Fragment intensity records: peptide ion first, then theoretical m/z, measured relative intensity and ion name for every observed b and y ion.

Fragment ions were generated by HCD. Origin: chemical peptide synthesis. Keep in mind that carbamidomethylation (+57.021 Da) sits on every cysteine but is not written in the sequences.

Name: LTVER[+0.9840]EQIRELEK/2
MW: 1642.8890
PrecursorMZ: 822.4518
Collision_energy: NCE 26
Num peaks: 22
147.113 759 y1
215.139 170 b2
276.155 679 y2
389.239 200 y3
443.250 200 b4
518.282 120 y4
601.330 480 y9^2+
628.336 569 b10^2+
665.852 150 y10^2+
674.383 839 y5
684.878 190 b11^2+
715.386 619 y11^2+
749.399 549 b12^2+
765.910 420 y12^2+
915.526 579 y7
1044.568 999 y8
1126.621 140 b9
1201.654 420 y9
1255.664 210 b10
1330.696 210 y10
1368.748 529 b11
1497.791 609 b12

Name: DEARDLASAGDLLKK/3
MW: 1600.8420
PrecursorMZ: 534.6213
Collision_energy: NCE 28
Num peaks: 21
147.113 110 y1
245.077 80 b2
275.208 60 y2
294.125 50 b5^2+
337.216 190 y6^2+
350.667 70 b6^2+
372.734 330 y7^2+
388.292 50 y3
416.250 420 y8^2+
429.701 220 b8^2+
501.376 180 y4
587.242 180 b5
616.403 80 y5
673.424 999 y6
679.394 460 y13^2+
700.326 490 b6
744.461 569 y7
771.363 749 b7
831.493 679 y8
858.395 480 b8
902.531 100 y9

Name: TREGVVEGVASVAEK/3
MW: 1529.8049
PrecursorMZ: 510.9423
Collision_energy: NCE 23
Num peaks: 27
147.113 40 y1
272.148 20 b5^2+
276.155 30 y2
302.669 50 y6^2+
321.682 70 b6^2+
347.193 100 y3
352.203 50 y7^2+
380.714 40 y8^2+
386.203 90 b7^2+
387.199 20 b3
414.714 210 b8^2+
444.220 30 b4
445.235 40 y9^2+
446.261 100 y4
464.248 110 b9^2+
494.769 40 y10^2+
499.767 30 b10^2+
533.293 400 y5
543.289 569 b5
604.330 999 y6
642.357 450 b6
703.398 120 y7
760.420 519 y8
771.400 190 b7
828.421 450 b8
889.463 210 y9
927.489 50 b9

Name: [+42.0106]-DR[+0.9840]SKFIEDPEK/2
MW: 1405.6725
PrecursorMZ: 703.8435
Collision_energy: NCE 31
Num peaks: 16
147.113 290 y1
276.155 90 y2
315.130 30 b2
373.208 999 y3
402.162 30 b3
488.235 130 y4
546.782 140 y9^2+
617.278 90 y5
625.325 30 y10^2+
677.325 40 b5
730.362 160 y6
790.409 30 b6
877.430 340 y7
1005.525 120 y8
1034.479 200 b8
1092.557 260 y9

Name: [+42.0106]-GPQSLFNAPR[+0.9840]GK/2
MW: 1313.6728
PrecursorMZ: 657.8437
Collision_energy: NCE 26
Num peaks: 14
147.113 310 y1
197.092 90 b2
204.134 280 y2
325.151 310 b3
412.183 320 b4
458.272 559 y4
525.267 120 b5
529.309 330 y5
608.328 619 y11^2+
643.352 330 y6
790.421 999 y7
857.415 350 b8
903.505 320 y8
990.537 390 y9